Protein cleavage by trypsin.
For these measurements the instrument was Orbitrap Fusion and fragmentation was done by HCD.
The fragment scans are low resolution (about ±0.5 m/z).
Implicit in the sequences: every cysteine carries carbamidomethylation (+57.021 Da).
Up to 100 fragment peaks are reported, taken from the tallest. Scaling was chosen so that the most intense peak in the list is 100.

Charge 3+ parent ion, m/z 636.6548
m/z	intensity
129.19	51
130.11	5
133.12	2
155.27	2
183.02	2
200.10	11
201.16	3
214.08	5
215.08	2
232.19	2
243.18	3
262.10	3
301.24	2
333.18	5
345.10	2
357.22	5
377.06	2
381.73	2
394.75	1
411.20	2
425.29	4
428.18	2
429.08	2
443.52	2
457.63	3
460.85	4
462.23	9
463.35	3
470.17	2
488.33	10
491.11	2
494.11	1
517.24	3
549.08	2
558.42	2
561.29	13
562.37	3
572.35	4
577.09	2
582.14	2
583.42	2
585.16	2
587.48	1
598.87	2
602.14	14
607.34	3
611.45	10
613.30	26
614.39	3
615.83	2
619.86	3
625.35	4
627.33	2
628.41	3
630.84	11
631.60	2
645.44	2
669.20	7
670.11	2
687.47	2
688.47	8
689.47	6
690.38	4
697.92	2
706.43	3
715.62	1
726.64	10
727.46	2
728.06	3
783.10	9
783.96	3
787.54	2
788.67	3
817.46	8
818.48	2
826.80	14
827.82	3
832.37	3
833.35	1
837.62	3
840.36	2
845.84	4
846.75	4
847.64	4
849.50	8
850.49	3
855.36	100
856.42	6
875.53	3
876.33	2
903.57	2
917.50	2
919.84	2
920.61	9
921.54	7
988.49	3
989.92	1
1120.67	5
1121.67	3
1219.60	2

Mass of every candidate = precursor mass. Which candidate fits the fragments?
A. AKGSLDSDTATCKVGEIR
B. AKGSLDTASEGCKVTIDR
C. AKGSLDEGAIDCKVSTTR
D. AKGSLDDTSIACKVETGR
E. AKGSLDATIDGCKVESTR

Final answer: D, AKGSLDDTSIACKVETGR.

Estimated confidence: 0.99
Peak labels:
b3^2 129.19
b2 200.10
y2 232.19
y3 333.18
y7^2 425.29
y8^2 460.85
y4 462.23
y4+i 463.35
y9^2 517.24
y5 561.29
y5+i 562.37
b6 572.35
y11^2 611.45
y17^3 613.30
precursor-H2O^3 630.84
y13^2 726.64
y14^2 783.10
y15-H2O^2 817.46
y15^2 826.80
y7 849.50
y7+i 850.49
y16^2 855.36
b9 875.53
b9+i 876.33
y8 920.61
b10 988.49
y10 1120.67
y10+i 1121.67
b12 1219.60